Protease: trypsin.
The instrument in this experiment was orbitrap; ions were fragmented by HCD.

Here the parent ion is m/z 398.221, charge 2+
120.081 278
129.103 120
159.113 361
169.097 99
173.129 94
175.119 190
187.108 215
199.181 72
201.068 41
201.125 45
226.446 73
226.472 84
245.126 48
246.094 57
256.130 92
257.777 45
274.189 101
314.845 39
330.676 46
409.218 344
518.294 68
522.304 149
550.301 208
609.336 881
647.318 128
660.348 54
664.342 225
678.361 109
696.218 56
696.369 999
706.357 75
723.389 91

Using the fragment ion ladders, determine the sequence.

Precursor m/z 398.221 at 2+ works out to 794.427 Da neutral mass.

In the y series, reading runs from the C-terminus and begins at water plus a proton (19.018):
y1 175.119: +156.101 = R
y3 409.218: +234.099 = a gap (could be A + Y, or F + S, or H + P, in either order)
y4 522.304: +113.086 = L/I
y5 609.336: +87.032 = S
y6 696.369: +87.033 = S
MH+ - last y ion: 99.07 = V

From these steps alone: VSSL[234.099]R. L = Leu or Ile.

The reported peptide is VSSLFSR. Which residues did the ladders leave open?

Gap 234.099 -> FS (234.100)
The whole peptide comes to 794.429 Da, against 794.427 measured.

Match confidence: 99%
Peak assignments: {"y1": 175.119, "y3": 409.218, "y4": 522.304, "y5": 609.336, "y6": 696.369, "b2": 187.108, "y2-17": 245.126, "y6-18": 678.361, "b2-18": 169.097, "b3-18": 256.130, "a2": 159.113, "internal SL-28": 173.129, "internal SL": 201.125, "imm. F": 120.081}